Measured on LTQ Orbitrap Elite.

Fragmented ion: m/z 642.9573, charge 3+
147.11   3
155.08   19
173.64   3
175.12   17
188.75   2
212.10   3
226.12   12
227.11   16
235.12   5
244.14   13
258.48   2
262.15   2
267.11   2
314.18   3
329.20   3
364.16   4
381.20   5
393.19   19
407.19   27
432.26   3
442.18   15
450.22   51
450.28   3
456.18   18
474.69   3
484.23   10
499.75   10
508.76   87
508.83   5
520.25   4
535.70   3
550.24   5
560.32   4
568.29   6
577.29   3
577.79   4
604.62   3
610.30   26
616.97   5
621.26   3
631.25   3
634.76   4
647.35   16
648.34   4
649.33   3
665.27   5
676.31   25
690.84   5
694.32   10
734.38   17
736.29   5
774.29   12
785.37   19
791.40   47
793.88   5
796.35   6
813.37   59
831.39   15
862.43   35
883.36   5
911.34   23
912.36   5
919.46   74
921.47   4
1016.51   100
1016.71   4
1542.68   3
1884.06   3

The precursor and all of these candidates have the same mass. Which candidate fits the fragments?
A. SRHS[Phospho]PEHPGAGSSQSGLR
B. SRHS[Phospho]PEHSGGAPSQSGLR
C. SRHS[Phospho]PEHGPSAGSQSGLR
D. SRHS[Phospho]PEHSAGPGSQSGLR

Candidate A. Series b and y, matched ions: 16 for A, 12 for B, 13 for C and 12 for D.

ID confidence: secure
What each peak is: 155.08 is internal PG, 175.12 is y1, 226.12 is internal PGA, 227.11 is b2-NH3, 235.12 is internal HP, 244.14 is b2, 267.11 is internal EH, 364.16 is internal PEH, 381.20 is b3, 407.19 is b7-H3PO4++, 432.26 is y4, 450.22 is b4-H3PO4, 456.18 is b7++, 484.23 is b9-H3PO4++, 499.75 is y11-H2O++, 508.76 is y11++, 560.32 is y5, 568.29 is y12-H2O++, 577.29 is y12++, 577.79 is y12++ isotope, 610.30 is prec-H3PO4+++, 647.35 is y6, 648.34 is y6 isotope, 676.31 is b6-H3PO4, 734.38 is y7, 774.29 is b6, 791.40 is y8, 813.37 is b7-H3PO4, 862.43 is y9, 883.36 is a7, 911.34 is b7, 912.36 is b7 isotope, 919.46 is y10, 1016.51 is y11